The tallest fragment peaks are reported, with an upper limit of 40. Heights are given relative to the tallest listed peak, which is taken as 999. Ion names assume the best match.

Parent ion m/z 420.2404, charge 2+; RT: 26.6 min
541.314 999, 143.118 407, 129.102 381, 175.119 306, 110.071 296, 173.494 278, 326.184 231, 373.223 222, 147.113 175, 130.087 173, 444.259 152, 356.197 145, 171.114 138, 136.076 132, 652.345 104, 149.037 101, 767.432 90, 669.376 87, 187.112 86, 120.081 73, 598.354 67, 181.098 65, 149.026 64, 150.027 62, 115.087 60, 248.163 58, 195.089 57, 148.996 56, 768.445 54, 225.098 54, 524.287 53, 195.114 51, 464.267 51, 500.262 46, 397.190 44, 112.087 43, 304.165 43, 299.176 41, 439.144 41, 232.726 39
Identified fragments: immonium R-NH3 at 112.087 | a2+ at 143.118 | b2+ at 171.114 | y1+ at 175.119 | b3+ at 299.176 | y6-H2O++ at 326.184 | y3-NH3+ at 356.197 | y3+ at 373.223 | y4+ at 444.259 | y5-NH3+ at 524.287 | y5+ at 541.314 | y6-NH3+ at 652.345 | y6+ at 669.376 | y7+ at 768.445
Putative IDs:
1. AVQPAPTR: firm, 99%
PTMs: none | Theoretical neutral mass: 838.4661 Da | Intensity explained: 53% | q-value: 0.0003 | From protein: SH3 domain-containing protein 19 (SH3D19, Q5HYK7) | Taxon: Homo sapiens | Measured neutral mass: 838.466 Da | Order not shown by the fragments: P6-T7

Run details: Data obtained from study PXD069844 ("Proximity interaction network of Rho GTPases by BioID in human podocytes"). The origin of the sample is Homo sapiens. Conditions of this sample: material: immortalized podocytes, streptavidin pulldown; treatment: BioID bait Rac1; genotype: wild type. Protein cleavage by trypsin. The spectra were recorded on Orbitrap Fusion.